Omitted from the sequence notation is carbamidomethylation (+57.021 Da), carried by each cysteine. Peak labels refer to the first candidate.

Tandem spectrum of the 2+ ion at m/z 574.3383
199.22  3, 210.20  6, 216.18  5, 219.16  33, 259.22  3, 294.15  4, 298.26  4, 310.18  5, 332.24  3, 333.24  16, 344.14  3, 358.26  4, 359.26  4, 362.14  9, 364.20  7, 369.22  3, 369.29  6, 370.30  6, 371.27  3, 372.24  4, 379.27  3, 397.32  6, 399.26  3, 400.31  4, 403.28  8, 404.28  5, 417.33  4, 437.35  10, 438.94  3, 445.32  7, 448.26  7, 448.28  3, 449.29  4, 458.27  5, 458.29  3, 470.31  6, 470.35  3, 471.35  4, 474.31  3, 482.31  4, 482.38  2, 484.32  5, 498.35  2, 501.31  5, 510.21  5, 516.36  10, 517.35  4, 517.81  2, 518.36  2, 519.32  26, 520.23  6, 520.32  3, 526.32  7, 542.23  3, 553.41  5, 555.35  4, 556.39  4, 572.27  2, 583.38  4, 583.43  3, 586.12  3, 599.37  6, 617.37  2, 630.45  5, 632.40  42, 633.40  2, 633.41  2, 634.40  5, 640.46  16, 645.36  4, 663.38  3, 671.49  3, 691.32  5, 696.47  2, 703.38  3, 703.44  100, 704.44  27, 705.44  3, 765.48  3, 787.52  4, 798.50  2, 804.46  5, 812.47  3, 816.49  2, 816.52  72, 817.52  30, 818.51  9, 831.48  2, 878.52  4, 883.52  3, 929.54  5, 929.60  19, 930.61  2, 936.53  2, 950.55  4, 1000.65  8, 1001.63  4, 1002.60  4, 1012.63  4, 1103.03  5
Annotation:
mz,ion
333.24,y3 +VSK
448.26,y4 +D
519.32,y5 +A
632.40,y6 +L
703.44,y7 +A
816.52,y8 +L
929.60,y9 +I
1000.65,y10 +A
219.16,b2 +FA
332.24,b3 +I
445.32,b4 +L
516.36,b5 +A
216.18,y2-H2O
498.35,b5-H2O
417.33,a4
517.35,b5 iso1
520.23,y5 iso1
633.40,y6 iso1
704.44,y7 iso1
817.52,y8 iso1
930.61,y9 iso1
Call: FAILALADVSK
Match confidence: 99%
Molecular formula: C54H90N12O15
Calculated mass: 1146.6649 Da
Precursor error: -2.4 ppm
Share of listed intensity explained: 56%
Bonds covered: 8 of 10
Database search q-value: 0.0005
Protein match: Vacuolar protein 8 (VAC8, P39968)
Organism: Saccharomyces cerevisiae
Precursor neutral mass: 1146.662 Da
Cleavage: one end was not made by the enzyme

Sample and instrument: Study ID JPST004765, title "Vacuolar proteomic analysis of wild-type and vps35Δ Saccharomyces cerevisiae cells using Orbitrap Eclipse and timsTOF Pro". Taxonomy: Saccharomyces cerevisiae. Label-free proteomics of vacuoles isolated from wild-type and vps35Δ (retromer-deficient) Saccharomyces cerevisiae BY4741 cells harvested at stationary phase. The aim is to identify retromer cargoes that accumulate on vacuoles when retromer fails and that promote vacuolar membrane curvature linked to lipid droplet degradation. Sample details: strain: BY4741; material: isolated vacuoles; genotype: vps35 deletion; time: stationary phase. Proteolytic enzyme: trypsin. Fragments were measured at unit resolution, so match them within 0.5 m/z.